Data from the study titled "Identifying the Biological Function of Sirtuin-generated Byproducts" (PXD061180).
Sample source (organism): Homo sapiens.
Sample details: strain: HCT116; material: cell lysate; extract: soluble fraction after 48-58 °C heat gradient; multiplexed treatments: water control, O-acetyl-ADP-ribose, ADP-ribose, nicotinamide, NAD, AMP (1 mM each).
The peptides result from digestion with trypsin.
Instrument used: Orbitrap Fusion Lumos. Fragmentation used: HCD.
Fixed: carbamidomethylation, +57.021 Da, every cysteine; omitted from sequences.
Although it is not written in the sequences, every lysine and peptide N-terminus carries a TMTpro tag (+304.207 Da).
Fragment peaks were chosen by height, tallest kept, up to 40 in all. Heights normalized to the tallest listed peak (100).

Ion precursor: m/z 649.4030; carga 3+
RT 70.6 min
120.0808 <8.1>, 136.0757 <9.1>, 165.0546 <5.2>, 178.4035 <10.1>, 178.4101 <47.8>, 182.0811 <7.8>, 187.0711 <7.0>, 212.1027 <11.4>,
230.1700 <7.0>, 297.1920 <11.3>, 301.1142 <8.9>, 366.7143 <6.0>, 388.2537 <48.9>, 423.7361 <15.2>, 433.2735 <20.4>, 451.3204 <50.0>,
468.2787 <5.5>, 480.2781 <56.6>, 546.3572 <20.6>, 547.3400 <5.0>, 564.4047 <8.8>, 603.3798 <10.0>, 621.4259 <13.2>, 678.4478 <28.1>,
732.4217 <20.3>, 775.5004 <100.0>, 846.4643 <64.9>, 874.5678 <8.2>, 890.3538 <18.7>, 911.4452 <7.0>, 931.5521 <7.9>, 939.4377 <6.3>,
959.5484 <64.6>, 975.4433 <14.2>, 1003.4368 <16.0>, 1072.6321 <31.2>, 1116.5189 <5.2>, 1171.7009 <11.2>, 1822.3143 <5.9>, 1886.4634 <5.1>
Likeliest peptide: QIGENLIVPGGIK
Confidence: high, 99%
Other possibilities: none
Modifications: only the fixed ones | Theoretical neutral mass: 1945.1857 Da | Mass error: +0.7 ppm | Explained intensity: 66% | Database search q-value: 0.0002 | Protein: Dihydropyrimidinase-related protein 4 (DPYSL4, O14531) | Residues: 44-56 | Species: Homo sapiens | Neutral mass: 1945.187 Da
Peak labels: int. GE = 187.0711 | int. PGG = 212.1027 | int. GEN = 301.1142 | y5^2 = 388.2537 | b1 = 433.2735 | y1 = 451.3204 | b2 = 546.3572 | y2 = 564.4047 | b3 = 603.3798 | y3 = 621.4259 | y4 = 678.4478 | b4 = 732.4217 | y5 = 775.5004 | b5 = 846.4643 | y6 = 874.5678 | a6 = 931.5521 | b6 = 959.5484 | b7 = 1072.6321 | b8 = 1171.7009